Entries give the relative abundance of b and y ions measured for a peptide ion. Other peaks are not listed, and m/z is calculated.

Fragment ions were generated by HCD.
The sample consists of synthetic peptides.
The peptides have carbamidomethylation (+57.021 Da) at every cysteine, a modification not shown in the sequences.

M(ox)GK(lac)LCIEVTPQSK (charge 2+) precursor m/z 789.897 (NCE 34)
147.113 : 26 y1+
205.064 : 5 b2+
234.145 : 11 y2+
405.180 : 71 b3+
459.256 : 100 y4+
518.264 : 10 b4+
560.304 : 31 y5+
659.372 : 13 y6+
788.415 : 27 y7+
901.499 : 17 y8+

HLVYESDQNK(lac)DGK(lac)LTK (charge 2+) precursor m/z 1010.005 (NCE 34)
147.113 : 10 y1+
248.160 : 21 y2+
251.150 : 100 b2+
350.219 : 33 b3+
361.245 : 15 y3+
513.282 : 9 b4+
561.361 : 7 y4+
618.382 : 33 y5+
642.325 : 13 b5+
733.409 : 7 y6+
844.384 : 5 b7+
933.525 : 7 y7+
1047.568 : 10 y8+
1286.601 : 8 b10+
1377.686 : 13 y11+
1401.628 : 9 b11+
1458.650 : 9 b12+
1506.728 : 14 y12+
1658.766 : 10 b13+
1669.792 : 20 y13+
1768.860 : 18 y14+

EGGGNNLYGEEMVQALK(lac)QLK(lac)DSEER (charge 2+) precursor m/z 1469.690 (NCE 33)
175.119 : 46 y1+
520.236 : 92 y4+
635.263 : 82 y5+
835.379 : 100 y6+
948.463 : 89 y7+
1076.522 : 77 y8+
1276.638 : 88 y9+
1389.722 : 41 y10+
1460.759 : 67 y11+
1588.818 : 69 y12+
1687.886 : 41 y13+